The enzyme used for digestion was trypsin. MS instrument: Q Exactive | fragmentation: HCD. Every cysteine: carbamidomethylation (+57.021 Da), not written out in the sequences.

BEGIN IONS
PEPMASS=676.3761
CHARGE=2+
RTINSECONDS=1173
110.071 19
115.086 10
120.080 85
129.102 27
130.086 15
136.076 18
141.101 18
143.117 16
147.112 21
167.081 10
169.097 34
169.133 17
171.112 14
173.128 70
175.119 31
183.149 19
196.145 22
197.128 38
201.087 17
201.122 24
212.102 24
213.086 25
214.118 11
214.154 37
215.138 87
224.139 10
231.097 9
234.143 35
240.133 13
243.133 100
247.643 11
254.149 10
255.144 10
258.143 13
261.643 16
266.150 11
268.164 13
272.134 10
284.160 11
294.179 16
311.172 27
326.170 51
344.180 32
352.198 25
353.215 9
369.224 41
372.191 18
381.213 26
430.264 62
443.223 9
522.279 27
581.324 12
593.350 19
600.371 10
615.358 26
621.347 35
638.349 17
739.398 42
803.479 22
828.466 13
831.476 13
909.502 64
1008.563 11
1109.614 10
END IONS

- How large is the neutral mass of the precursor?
  Applying (m/z − 1.00728) × 2 yields 1350.738 Da.

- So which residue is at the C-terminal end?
  The residue is lysine (K).

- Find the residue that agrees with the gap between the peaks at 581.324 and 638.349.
  Subtraction gives 57.025, which matches the residue mass of glycine (G) (57.021).

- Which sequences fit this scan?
  1. IETVGLTGSLSFK | 99%

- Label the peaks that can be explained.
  {"243.13": "b2", "215.14": "a2", "120.08": "F immonium", "909.50": "y9", "326.17": "b3-H2O", "739.40": "y7", "344.18": "b3", "129.10": "y1-H2O", "381.21": "y3", "147.11": "y1", "638.35": "y6", "294.18": "y2", "130.09": "y1-NH3", "258.14": "TVG internal", "240.13": "TVG-H2O internal", "581.32": "y5", "1008.56": "y10", "1109.61": "y11"}

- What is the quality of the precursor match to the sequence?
  The computed m/z is 676.3770; the error is therefore -1.4 ppm.